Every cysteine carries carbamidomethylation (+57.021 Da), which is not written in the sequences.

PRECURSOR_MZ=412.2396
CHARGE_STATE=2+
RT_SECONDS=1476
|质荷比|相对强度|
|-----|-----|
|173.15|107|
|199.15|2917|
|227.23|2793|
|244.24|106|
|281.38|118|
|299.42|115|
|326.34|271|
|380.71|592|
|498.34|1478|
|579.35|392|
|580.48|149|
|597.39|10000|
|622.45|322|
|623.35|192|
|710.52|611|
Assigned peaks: {"498.34": "y4", "597.39": "y5 +V", "710.52": "y6 +L", "227.23": "b2 +LL", "326.34": "b3 +V", "579.35": "y5-H2O", "199.15": "a2", "580.48": "y5-H2O iso1"}
Hits:
#1 LLVSYTK [very strong, 98%]
Modified residues: none; Formula: C39H66N8O11; Calculated mass: 822.4851 Da; Protein's organism: Homo sapiens; Peptide ends: one end was not made by the enzyme

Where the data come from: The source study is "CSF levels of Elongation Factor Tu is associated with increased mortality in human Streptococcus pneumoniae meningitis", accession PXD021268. Source organism: Homo sapiens. Conditions of this sample: material: cerebrospinal fluid; clinical group: pneumococcal meningitis; time: hospital admission, before antibiotics. The enzyme used for digestion was trypsin. Instrument: LTQ Orbitrap, CID. Expect fragment mass errors of up to 0.5 m/z.